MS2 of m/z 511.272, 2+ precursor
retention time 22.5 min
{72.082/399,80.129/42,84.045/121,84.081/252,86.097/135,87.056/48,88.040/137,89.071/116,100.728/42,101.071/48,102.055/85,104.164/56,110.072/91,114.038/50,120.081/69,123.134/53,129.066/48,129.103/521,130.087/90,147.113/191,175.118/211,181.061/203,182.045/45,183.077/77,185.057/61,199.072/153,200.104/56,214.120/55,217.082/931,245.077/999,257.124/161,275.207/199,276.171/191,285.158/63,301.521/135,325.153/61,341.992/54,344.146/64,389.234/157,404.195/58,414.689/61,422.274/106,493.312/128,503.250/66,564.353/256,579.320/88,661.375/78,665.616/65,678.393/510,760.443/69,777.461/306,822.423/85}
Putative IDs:
#1 DEVNAAFKK [very high]
Modified residues: none | Molecular formula: C45H72N12O15 | Calculated mass: 1020.5240 Da | Intensity explained: 74% | Bond coverage: 7 of 8 | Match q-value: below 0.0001 | Protein: Type I glyceraldehyde-3-phosphate dehydrogenase (gap, A0ABY6I3E6) | Measured neutral mass: 1020.529 Da
Peak assignments: V immonium = 72.082, E-H2O immonium = 84.045, K-NH3 immonium = 84.081, N immonium = 87.056, a1 = 88.040, E immonium = 102.055, F immonium = 120.081, y1-H2O = 129.103, y1-NH3 = 130.087, y1 = 147.113, internal VN = 214.120, a2 = 217.082, b2 = 245.077, internal NAA = 257.124, y2 = 275.207, internal FK = 276.171, internal VNA = 285.158, b3 = 344.146, y7^2 = 389.234, internal NAAF = 404.195, y3 = 422.274, y4 = 493.312, y5 = 564.353, y6 = 678.393, y7-NH3 = 760.443, y7 = 777.461

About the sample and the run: Material from Streptomyces peucetius subsp. caesius was analysed. Protease for the digest: trypsin. Fragmentation by HCD; spectra measured on Q Exactive HF.